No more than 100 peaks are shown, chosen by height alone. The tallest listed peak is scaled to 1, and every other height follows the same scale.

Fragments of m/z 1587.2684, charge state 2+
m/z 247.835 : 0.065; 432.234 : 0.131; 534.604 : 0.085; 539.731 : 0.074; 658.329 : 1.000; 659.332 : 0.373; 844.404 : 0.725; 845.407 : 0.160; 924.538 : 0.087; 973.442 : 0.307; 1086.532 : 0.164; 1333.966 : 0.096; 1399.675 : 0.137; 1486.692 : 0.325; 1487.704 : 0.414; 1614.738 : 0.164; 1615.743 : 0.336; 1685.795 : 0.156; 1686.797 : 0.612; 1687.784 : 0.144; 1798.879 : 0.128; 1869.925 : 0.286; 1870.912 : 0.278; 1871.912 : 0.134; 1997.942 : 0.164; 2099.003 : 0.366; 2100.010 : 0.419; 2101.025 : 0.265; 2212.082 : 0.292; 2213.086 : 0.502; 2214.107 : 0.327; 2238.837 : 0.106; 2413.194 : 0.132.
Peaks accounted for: 432.234 y3 | 658.329 y5 | 659.332 y5 M+1 | 844.404 y6 | 845.407 y6 M+1 | 973.442 y7 | 1086.532 y8 | 1399.675 y11 | 1486.692 y12 | 1487.704 y12 M+1 | 1614.738 y13 | 1685.795 y14 | 1798.879 y15 | 1869.925 y16 | 1997.942 y17 | 2099.003 y18 | 2100.010 y18 M+1 | 2101.025 y18 M+2 | 2212.082 y19 | 2213.086 y19 M+1 | 2214.107 y19 M+2
Proposed sequence: GMDLEETSVLTQALAQSGQQLEWPEAWR (0.90)
Elemental formula: C138H213N37O47S | Share of listed intensity explained: 76% | Organism: Homo sapiens | Observed mass: 3172.522 Da | Stretches of unproven order: G1-V9, G18-Q20, P24-E25, A26-R28

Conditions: Sample source (organism): Homo sapiens. The sample: material: extracellular vesicles from monocyte-derived macrophages. Peptides were generated by digestion with trypsin. Fragmentation was done with HCD.